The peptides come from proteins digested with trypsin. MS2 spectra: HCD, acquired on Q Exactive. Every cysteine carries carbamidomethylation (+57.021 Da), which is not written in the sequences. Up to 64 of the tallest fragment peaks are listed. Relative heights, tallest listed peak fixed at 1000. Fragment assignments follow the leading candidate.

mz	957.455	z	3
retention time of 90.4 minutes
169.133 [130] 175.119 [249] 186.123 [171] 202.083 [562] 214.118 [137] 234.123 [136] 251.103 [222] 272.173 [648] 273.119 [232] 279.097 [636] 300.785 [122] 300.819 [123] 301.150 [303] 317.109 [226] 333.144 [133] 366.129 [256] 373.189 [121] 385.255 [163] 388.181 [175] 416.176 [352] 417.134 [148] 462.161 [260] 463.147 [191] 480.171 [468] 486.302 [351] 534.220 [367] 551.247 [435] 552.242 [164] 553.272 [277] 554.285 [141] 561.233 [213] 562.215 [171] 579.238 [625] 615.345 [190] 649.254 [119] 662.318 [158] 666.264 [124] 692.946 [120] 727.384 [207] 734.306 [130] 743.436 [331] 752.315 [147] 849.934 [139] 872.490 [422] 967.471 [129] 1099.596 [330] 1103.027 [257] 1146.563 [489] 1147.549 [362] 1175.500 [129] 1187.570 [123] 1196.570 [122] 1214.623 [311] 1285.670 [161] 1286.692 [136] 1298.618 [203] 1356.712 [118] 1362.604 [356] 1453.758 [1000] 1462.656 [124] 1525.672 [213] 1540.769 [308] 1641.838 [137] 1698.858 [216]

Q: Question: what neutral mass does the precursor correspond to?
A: A neutral mass of 2869.343 Da follows from (m/z − 1.00728) × 3.

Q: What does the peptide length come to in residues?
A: Its length is 27 residues.

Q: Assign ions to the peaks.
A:
175.119	y1
186.123	internal-NV-CO
202.083	internal-SN
214.118	internal-NV
251.103	a2
272.173	y2
273.119	internal-SGQ
279.097	b2
301.150	internal-SNV
317.109	internal-DSN
366.129	b3
385.255	y3
388.181	internal-SNVS
416.176	internal-DSNV
462.161	b4-H2O
463.147	b4-NH3
480.171	b4
486.302	y4
551.247	a5
561.233	b5-H2O
562.215	b5-NH3
579.238	b5
615.345	y5
649.254	b6-NH3
666.264	b6
727.384	y13^2
743.436	y6
849.934	y16^2
872.490	y7
1099.596	y9
1103.027	y21^2
1146.563	y22^2
1187.570	y23-NH3^2
1214.623	y10
1285.670	y11
1356.712	y12
1453.758	y13
1641.838	y15
1698.858	y16

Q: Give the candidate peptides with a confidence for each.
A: YDSNVSGQSSFGTSPAADNIEKETLPR (confidence 99%)